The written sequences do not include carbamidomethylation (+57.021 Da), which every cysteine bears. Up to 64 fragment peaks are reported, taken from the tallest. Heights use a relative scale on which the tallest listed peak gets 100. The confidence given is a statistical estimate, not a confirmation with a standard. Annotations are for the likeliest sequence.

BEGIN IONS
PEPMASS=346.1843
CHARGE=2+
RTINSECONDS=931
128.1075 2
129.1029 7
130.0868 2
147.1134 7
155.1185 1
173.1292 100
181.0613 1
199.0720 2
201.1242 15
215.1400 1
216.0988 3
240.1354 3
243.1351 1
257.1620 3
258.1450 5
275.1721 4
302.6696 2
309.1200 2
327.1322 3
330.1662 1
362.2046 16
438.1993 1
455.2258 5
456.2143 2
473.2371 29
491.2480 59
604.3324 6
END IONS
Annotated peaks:
147.1134: y1 +K
275.1721: y2 +Q
362.2046: y3 +S
491.2480: y4 +E
604.3324: y5 +L
302.6696: y5++
201.1242: b2 +SL
330.1662: b3 +E
129.1029: y1-H2O
130.0868: y1-NH3
257.1620: y2-H2O
258.1450: y2-NH3
473.2371: y4-H2O
173.1292: a2
215.1400: LE-CO internal
216.0988: SQ internal
243.1351: LE internal
First choice: SLESQK
Match probability: 99%
Close rivals: none
Modified residues: none
Elemental formula: C28H50N8O12
Calculated mass: 690.3548 Da
Explained intensity: 92%
Backbone bonds with an ion: 5 of 5
Observed mass: 690.354 Da

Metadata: The sample was taken from Homo sapiens. The spectra were recorded with HCD fragmentation.